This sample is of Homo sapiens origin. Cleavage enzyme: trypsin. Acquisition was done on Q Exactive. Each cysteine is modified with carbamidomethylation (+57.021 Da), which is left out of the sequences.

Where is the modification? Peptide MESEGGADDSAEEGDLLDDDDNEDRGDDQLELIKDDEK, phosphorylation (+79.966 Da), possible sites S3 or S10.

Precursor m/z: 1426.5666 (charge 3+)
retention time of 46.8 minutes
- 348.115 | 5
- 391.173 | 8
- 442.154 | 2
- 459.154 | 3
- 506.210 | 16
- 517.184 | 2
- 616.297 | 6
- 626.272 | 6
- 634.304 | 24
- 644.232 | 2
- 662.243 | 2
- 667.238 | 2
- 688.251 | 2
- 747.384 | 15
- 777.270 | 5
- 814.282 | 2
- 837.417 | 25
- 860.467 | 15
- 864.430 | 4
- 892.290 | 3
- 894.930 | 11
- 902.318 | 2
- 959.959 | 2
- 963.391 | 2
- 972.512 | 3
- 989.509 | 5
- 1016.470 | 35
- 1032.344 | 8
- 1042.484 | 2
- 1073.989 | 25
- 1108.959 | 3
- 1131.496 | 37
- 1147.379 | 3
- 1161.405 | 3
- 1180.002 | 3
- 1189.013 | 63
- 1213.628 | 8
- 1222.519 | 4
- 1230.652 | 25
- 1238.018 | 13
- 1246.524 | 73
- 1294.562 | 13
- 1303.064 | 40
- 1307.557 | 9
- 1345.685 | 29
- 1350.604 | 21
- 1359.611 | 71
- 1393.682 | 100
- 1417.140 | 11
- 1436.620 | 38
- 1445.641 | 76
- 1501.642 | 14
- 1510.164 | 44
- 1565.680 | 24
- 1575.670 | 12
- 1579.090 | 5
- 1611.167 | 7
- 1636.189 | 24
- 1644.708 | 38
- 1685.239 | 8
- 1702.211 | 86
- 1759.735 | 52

The modification is located at S10, i.e. MESEGGADDS[Phospho]AEEGDLLDDDDNEDRGDDQLELIKDDEK. The site that agrees with b7 at 662.243, b8 at 777.270 and b9 at 892.290 is S10 and not S3.

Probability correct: 99%
Peak labels: 459.154 = b4-H2O, 506.210 = y4, 616.297 = y5-H2O, 634.304 = y5, 644.232 = b7-H2O, 662.243 = b7, 747.384 = y6, 777.270 = b8, 837.417 = y14^2+, 860.467 = y7, 892.290 = b9, 894.930 = y15^2+, 989.509 = y8, 1016.470 = y17^2+, 1032.344 = b11-H3PO4, 1073.989 = y18^2+, 1131.496 = y19^2+, 1161.405 = b12-H3PO4, 1180.002 = y20-H2O^2+, 1189.013 = y20^2+, 1213.628 = y10-NH3, 1230.652 = y10, 1238.018 = y21-NH3^2+, 1246.524 = y21^2+, 1294.562 = y22-NH3^2+, 1303.064 = y22^2+, 1345.685 = y11, 1350.604 = y23-H2O^2+, 1359.611 = y23^2+, 1417.140 = y24^2+, 1436.620 = y25-H2O^2+, 1445.641 = y25^2+, 1501.642 = y26-NH3^2+, 1510.164 = y26^2+, 1565.680 = y27-H2O^2+, 1644.708 = y29-H3PO4^2+, 1702.211 = y30-H3PO4^2+, 1759.735 = y31-H3PO4^2+